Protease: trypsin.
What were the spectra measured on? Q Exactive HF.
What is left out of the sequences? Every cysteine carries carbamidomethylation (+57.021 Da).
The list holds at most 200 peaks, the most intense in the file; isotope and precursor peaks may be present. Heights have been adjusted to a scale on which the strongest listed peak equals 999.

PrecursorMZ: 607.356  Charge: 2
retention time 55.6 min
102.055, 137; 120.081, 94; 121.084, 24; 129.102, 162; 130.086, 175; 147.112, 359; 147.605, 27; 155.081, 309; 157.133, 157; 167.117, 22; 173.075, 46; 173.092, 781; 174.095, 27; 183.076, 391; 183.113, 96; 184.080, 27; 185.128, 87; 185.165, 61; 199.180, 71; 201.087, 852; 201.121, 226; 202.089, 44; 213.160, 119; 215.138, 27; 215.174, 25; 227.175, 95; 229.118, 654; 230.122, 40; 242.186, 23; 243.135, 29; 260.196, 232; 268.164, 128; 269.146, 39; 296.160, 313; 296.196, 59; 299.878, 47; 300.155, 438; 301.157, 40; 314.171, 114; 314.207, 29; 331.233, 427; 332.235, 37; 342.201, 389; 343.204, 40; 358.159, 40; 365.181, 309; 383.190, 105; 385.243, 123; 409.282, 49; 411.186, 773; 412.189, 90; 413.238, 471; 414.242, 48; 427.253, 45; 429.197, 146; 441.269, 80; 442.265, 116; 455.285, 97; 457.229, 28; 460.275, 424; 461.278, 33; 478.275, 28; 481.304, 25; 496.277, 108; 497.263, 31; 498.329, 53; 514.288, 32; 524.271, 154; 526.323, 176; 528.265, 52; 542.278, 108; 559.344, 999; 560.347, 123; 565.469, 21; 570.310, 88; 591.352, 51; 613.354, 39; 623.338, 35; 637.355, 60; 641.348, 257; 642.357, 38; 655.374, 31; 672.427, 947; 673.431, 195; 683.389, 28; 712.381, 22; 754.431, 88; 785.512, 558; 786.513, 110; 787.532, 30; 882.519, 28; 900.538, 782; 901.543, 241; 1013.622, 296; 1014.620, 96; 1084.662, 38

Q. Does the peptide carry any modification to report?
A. The answer is no.

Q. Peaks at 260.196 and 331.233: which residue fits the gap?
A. Difference 71.037, in line with alanine (A) (residue mass 71.037).

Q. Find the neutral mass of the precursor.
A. 1212.697 Da, which is the difference m/z − 1.00728 multiplied by 2.

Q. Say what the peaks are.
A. a1 = 102.055, y1-18 = 129.102, y1-17 = 130.086, y1 = 147.112, int AL-28 = 157.133, a2 = 173.092, a2+i = 174.095, b2-18 = 183.076, b2-18+i = 184.080, int AL = 185.128, int IV-28 = 185.165, int LI-28 = 199.180, b2 = 201.087, int LD-28 = 201.121, b2+i = 202.089, int IV = 213.160, int LI = 227.175, int LD = 229.118, int LD+i = 230.122, y2-18 = 242.186, y2 = 260.196, b3-18 = 296.160, int ALD = 300.155, int ALD+i = 301.157, b3 = 314.171, y3-17 = 314.207, y3 = 331.233, y3+i = 332.235, int LDL = 342.201, int LDL+i = 343.204, b4-18 = 411.186, b4-18+i = 412.189, int ALDL = 413.238, int ALDL+i = 414.242, b4 = 429.197, int DLIV = 441.269, y4-18 = 442.265, int LDLI = 455.285, y4 = 460.275, y4+i = 461.278, a5 = 514.288, b5-18 = 524.271, b5 = 542.278, y5 = 559.344, y5+i = 560.347, b6-18 = 637.355, y6 = 672.427, y6+i = 673.431, b7 = 754.431, y7 = 785.512, y7+i = 786.513, y8-18 = 882.519, y8 = 900.538, y8+i = 901.543, y9 = 1013.622, y9+i = 1014.620, y10 = 1084.662

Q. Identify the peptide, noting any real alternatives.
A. EALDLIVEAIK
Conf.: near certain, 99%

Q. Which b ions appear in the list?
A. b2, b3, b4, b5 and b7.

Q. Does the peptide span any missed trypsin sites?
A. Zero.

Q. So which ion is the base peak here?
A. At m/z 559.344 the ion is y5, which denotes the last 5 residues (VEAIK), charge 1+.